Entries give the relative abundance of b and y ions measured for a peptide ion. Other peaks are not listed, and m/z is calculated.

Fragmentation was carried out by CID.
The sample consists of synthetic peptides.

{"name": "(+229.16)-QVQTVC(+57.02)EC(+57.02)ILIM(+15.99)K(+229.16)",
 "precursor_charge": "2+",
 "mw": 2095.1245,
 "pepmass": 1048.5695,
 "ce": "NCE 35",
 "mz": [358.229, 376.276, 457.297, 523.311, 585.356, 636.395, 686.403, 785.472, 820.425, 945.503, 1022.594, 1151.637, 1234.576, 1311.667, 1347.660, 1460.744, 1573.828, 1639.842, 1720.863, 1738.910],
 "intensity": [69.4, 8.2, 36.7, 10.2, 38.8, 8.2, 71.4, 55.1, 6.1, 30.6, 28.6, 18.4, 22.4, 53.1, 97.9, 49.0, 100.0, 16.3, 16.3, 8.2],
 "ann": ["b1", "y1", "b2", "y2", "b3", "y3", "b4", "b5", "y11++", "b6", "y6", "y7", "b8", "y8", "b9", "b10", "b11", "y11", "b12", "y12"]}

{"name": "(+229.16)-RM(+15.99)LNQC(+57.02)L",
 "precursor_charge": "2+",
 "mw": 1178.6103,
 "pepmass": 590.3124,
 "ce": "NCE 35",
 "mz": [292.133, 380.720, 386.271, 420.191, 444.750, 524.765, 533.307, 534.234, 646.391, 647.318, 760.434, 794.354, 888.492],
 "intensity": [9.5, 2.7, 12.2, 4.1, 12.2, 68.9, 100.0, 62.2, 5.4, 4.1, 4.1, 4.1, 4.1],
 "ann": ["y2", "b4++", "b1", "y3", "b5++", "b6++", "b2", "y4", "b3", "y5", "b4", "y6", "b5"]}

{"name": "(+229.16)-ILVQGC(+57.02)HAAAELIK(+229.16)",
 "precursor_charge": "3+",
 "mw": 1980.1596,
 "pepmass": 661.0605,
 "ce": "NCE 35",
 "mz": [343.254, 376.276, 456.338, 489.360, 519.292, 541.332, 554.810, 555.407, 590.329, 602.444, 625.847, 649.858, 683.465, 690.369, 713.887, 731.486, 740.487, 746.911, 763.422, 802.524, 803.453, 819.964, 873.561, 900.517, 944.598, 1037.576],
 "intensity": [2.0, 36.0, 4.0, 50.0, 39.0, 15.0, 49.0, 45.0, 59.0, 34.0, 66.0, 3.0, 5.0, 100.0, 4.0, 34.0, 5.0, 83.0, 2.0, 40.0, 45.0, 4.0, 44.0, 20.0, 16.0, 2.0],
 "ann": ["b1", "y1", "b2", "y2", "b7++", "y8++", "b8++", "b3", "b9++", "y3", "b10++", "y10++", "b4", "b11++", "y11++", "y4", "b5", "b12++", "y12++", "y5", "b13++", "y13++", "y6", "b6", "y7", "b7"]}

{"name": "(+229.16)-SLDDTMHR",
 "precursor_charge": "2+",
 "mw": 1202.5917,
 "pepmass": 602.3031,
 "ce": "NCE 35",
 "mz": [175.119, 312.178, 317.202, 430.286, 443.218, 444.206, 515.247, 544.266, 545.313, 659.293, 660.340, 761.388, 774.320, 887.404, 892.428, 1029.487],
 "intensity": [6.0, 3.0, 3.0, 5.0, 3.0, 1.0, 6.0, 90.0, 70.0, 41.0, 100.0, 6.0, 4.0, 4.0, 15.0, 17.0],
 "ann": ["y1", "y2", "b1", "b2", "y3", "y7++", "b7++", "y4", "b3", "y5", "b4", "b5", "y6", "y7", "b6", "b7"]}

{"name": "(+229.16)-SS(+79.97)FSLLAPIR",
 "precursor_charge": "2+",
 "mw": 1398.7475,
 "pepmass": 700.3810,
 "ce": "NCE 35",
 "mz": [288.203, 317.202, 385.256, 456.293, 458.784, 484.201, 542.284, 569.377, 631.269, 682.461, 718.301, 769.493, 831.385, 916.561, 944.469, 1015.506, 1083.560, 1225.643],
 "intensity": [1.0, 11.0, 42.0, 63.0, 3.0, 14.0, 1.0, 33.0, 5.0, 42.0, 3.0, 25.0, 7.0, 100.0, 42.0, 44.0, 4.0, 9.0],
 "ann": ["y2", "b1", "y3", "y4", "y8++", "b2", "y9++", "y5", "b3", "y6", "b4", "y7", "b5", "y8", "b6", "b7", "y9", "b9"]}

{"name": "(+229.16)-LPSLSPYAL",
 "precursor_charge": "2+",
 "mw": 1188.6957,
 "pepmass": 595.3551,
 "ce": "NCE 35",
 "mz": [203.139, 343.254, 463.255, 527.339, 550.287, 640.423, 663.371, 727.455, 847.456, 987.571, 1058.608],
 "intensity": [3.8, 20.8, 81.2, 3.8, 18.9, 20.8, 1.9, 100.0, 11.3, 13.2, 5.7],
 "ann": ["y2", "b1", "y4", "b3", "y5", "b4", "y6", "b5", "y8", "b7", "b8"]}

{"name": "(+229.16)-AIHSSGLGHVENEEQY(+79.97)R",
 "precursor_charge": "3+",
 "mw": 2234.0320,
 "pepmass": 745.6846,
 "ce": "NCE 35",
 "mz": [301.207, 338.129, 391.722, 402.650, 414.291, 418.149, 448.264, 459.671, 476.774, 545.304, 546.207, 551.350, 573.727, 594.838, 638.382, 642.256, 659.359, 670.767, 675.250, 716.381, 725.414, 727.309, 755.820, 780.902, 782.436, 799.336, 804.292, 842.852, 845.423, 895.520, 909.453, 911.381, 918.335, 952.541, 967.923, 1030.967, 1047.378, 1089.600, 1146.446, 1317.711, 1340.527],
 "intensity": [3.0, 2.0, 3.0, 1.0, 3.0, 2.0, 2.0, 3.0, 7.0, 14.0, 11.0, 5.0, 3.0, 16.0, 6.0, 7.0, 14.0, 6.0, 9.0, 11.0, 100.0, 39.0, 2.0, 9.0, 6.0, 6.0, 3.0, 5.0, 2.0, 6.0, 3.0, 6.0, 11.0, 8.0, 7.0, 12.0, 8.0, 2.0, 8.0, 2.0, 1.0],
 "ann": ["b1", "y4++", "b6++", "y5++", "b2", "y2", "b7++", "y6++", "b8++", "b9++", "y3", "b3", "y8++", "b10++", "b4", "y9++", "b11++", "y10++", "y4", "b12++", "b5", "y11++", "y12++", "b13++", "b6", "y13++", "y5", "y14++", "b14++", "b7", "b15++", "y15++", "y6", "b8", "y16++", "b16++", "y7", "b9", "y8", "b11", "y10"]}

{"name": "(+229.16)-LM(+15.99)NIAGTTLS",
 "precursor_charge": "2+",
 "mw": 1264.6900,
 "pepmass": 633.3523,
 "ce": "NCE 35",
 "mz": [320.182, 343.254, 478.251, 549.288, 662.372, 717.417, 788.454, 923.450, 946.523, 1047.571],
 "intensity": [25.0, 25.0, 50.0, 75.0, 25.0, 75.0, 75.0, 50.0, 100.0, 75.0],
 "ann": ["y3", "b1", "y5", "y6", "y7", "b4", "b5", "y9", "b7", "b8"]}

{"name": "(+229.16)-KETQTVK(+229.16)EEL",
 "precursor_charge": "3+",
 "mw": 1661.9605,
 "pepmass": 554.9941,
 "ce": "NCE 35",
 "mz": [261.145, 294.681, 358.711, 390.187, 409.234, 423.760, 458.769, 474.284, 487.308, 538.313, 588.355, 637.398, 701.919, 716.414, 747.445, 766.440, 817.462, 846.513, 947.561],
 "intensity": [5.7, 2.9, 11.4, 17.1, 37.1, 100.0, 48.6, 28.6, 22.9, 8.6, 11.4, 100.0, 91.4, 17.1, 54.3, 17.1, 5.7, 11.4, 11.4],
 "ann": ["y2", "b3++", "b4++", "y3", "b5++", "y5++", "b6++", "y6++", "b2", "y7++", "b3", "b7++", "b8++", "b4", "y4", "b9++", "b5", "y5", "y6"]}

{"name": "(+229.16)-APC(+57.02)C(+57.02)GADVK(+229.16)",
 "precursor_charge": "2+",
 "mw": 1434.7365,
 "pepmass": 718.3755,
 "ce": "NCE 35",
 "mz": [301.207, 376.276, 398.260, 475.344, 519.749, 558.291, 568.276, 590.371, 661.408, 775.343, 846.380, 878.460, 961.407, 1038.491, 1060.475, 1135.544],
 "intensity": [31.0, 35.0, 4.0, 91.0, 10.0, 7.0, 25.0, 17.0, 17.0, 5.0, 3.0, 13.0, 93.0, 5.0, 11.0, 100.0],
 "ann": ["b1", "y1", "b2", "y2", "y7++", "b3", "y8++", "y3", "y4", "b5", "b6", "y6", "b7", "y7", "b8", "y8"]}